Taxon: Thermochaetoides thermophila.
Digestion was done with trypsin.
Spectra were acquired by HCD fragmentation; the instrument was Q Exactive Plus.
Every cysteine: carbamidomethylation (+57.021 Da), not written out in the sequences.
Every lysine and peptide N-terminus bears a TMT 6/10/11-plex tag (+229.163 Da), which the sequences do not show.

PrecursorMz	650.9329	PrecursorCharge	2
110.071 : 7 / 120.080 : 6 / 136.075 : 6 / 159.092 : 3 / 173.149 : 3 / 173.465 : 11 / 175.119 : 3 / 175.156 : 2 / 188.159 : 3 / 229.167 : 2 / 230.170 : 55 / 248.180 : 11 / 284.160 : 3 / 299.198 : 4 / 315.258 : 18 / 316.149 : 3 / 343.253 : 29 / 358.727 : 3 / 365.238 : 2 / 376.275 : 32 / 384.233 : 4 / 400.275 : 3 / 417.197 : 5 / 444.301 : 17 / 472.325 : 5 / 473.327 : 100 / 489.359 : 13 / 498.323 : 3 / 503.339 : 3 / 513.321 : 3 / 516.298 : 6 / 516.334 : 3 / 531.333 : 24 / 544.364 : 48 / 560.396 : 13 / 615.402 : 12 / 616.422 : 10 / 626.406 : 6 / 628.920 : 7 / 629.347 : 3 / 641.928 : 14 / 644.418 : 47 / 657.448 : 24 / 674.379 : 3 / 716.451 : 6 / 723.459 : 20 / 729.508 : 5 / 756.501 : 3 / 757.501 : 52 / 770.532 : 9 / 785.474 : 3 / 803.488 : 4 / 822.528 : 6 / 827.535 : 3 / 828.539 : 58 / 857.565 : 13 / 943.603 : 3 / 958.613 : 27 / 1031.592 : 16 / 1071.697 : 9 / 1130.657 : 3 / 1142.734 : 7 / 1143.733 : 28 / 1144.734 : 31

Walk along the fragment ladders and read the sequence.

With m/z 650.9329 and charge 2+, the precursor has a neutral mass of 1299.851 Da.

In the y series, reading runs from the C-terminus and begins at water plus a proton (19.018):
y1 376.275: +357.257 = K(+229.16)
y2 473.327: +97.052 = P
y3 544.364: +71.037 = A
y4 657.448: +113.084 = L/I
y5 770.532: +113.084 = L/I
y6 857.565: +87.033 = S
y7 958.613: +101.048 = T
Last y ion to whole peptide (MH+): 342.25 = L/I with the terminal +229.16

Here is the b series, read from the N-terminus and starting from a proton (1.007):
b1 343.253: +342.246 = L/I with the terminal +229.16
b2 444.301: +101.048 = T
b3 531.333: +87.032 = S
b4 644.418: +113.085 = L/I
b5 757.501: +113.083 = L/I
b6 828.539: +71.038 = A
From the final b ion to the whole peptide (MH+ minus water): 454.31 = possibly K(+229.16) + P (order not shown)

The spectrum is assigned to LTSLIAPK, calculated mass 1299.853 Da. Caveat: nothing in these steps tells L from I.

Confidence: confident, 99%
Fragment annotation: 376.28 = y1; 473.33 = y2; 544.36 = y3; 657.45 = y4; 770.53 = y5; 857.57 = y6; 958.61 = y7; 343.25 = b1; 444.30 = b2; 531.33 = b3; 644.42 = b4; 757.50 = b5; 828.54 = b6; 513.32 = b3-H2O; 626.41 = b4-H2O; 315.26 = a1; 503.34 = a3; 616.42 = a4; 729.51 = a5; 641.93 = p-H2O 2+; 230.17 = cleaved tag